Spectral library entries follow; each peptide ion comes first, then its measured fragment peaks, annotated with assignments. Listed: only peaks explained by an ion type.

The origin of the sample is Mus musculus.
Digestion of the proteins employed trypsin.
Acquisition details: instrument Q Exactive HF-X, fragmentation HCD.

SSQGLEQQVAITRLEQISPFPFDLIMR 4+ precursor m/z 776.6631
<360.153, 110> (b4)
<446.241, 255> (y7²⁺)
<473.240, 100> (b5)
<532.332, 135> (y4)
<647.356, 188> (y5)
<772.401, 79> (precursor-NH3⁴⁺)
<794.418, 240> (y6)
<858.401, 160> (b8)
<874.464, 91> (y7-NH3)
<876.433, 88> (b16-NH3²⁺)
<884.952, 77> (b16²⁺)
<885.454, 141> (b16²⁺ 13C)
<891.476, 1000> (y7)
<922.514, 98> (y15-H2O²⁺)
<941.521, 112> (b17²⁺)
<957.465, 89> (b9)
<976.495, 79> (b18-NH3²⁺)
<1028.512, 93> (b10)
<1038.547, 160> (y8)
<1074.079, 101> (y18²⁺)
<1135.596, 576> (y9)
<1141.571, 92> (b11)
<1222.623, 103> (y10)
Reliability: confident, 99%